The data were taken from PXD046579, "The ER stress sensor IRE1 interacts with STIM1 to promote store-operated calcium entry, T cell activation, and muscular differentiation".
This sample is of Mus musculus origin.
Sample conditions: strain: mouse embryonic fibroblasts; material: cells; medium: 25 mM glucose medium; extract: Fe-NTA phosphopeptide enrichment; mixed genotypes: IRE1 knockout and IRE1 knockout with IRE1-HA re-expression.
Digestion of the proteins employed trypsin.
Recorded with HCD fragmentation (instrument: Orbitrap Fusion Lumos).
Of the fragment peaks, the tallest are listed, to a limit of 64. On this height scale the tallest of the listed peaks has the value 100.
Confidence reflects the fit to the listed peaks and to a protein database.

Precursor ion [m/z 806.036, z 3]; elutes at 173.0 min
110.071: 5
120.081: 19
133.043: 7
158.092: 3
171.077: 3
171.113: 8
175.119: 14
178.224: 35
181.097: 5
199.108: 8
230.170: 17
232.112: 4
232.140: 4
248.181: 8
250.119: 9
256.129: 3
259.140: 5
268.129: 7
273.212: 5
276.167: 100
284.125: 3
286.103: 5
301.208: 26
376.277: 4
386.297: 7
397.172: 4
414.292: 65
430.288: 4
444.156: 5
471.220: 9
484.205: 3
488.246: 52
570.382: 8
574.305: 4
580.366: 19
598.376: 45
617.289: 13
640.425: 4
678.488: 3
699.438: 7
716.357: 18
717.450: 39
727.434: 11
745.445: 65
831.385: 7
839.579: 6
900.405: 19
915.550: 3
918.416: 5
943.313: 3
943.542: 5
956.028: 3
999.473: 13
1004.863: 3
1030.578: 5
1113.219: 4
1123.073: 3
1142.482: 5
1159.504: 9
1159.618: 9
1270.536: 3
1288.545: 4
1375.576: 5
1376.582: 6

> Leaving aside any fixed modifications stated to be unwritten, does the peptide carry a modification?
Yes, the peptide bears a TMT 6/10/11-plex tag on the N-terminus, carbamidomethylation on C10 and phosphorylation on S12.

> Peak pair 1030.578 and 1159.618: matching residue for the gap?
A difference of 129.040 is observed; it matches glutamate (E), residue mass 129.043.

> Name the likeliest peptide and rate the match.
[+229.1629]-ALPSFPTSEC[+57.0215]VS[+79.9663]DVEPDTR
Assignment confidence: firm, 99%
Other candidates: none found

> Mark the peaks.
ion	m/z
imm F	120.081
imm C(cam)	133.043
y1-NH3	158.092
int. PT-CO	171.113
y1	175.119
int. PT-H2O	181.097
int. PT	199.108
intact tag	230.170
y2-NH3	259.140
a1	273.212
y2	276.167
b1	301.208
a2	386.297
b2	414.292
y4-NH3	471.220
y4	488.246
a4	570.382
b4-H2O	580.366
b4	598.376
y5	617.289
y6	716.357
a5	717.450
b5-H2O	727.434
b5	745.445
y7	831.385
y8-H3PO4	900.405
a7	915.550
b7	943.542
y9-H3PO4	999.473
b8	1030.578
y10-H3PO4	1159.504
b9	1159.618
y11-H3PO4	1288.545
y12-H3PO4	1375.576
y12-H3PO4 13C	1376.582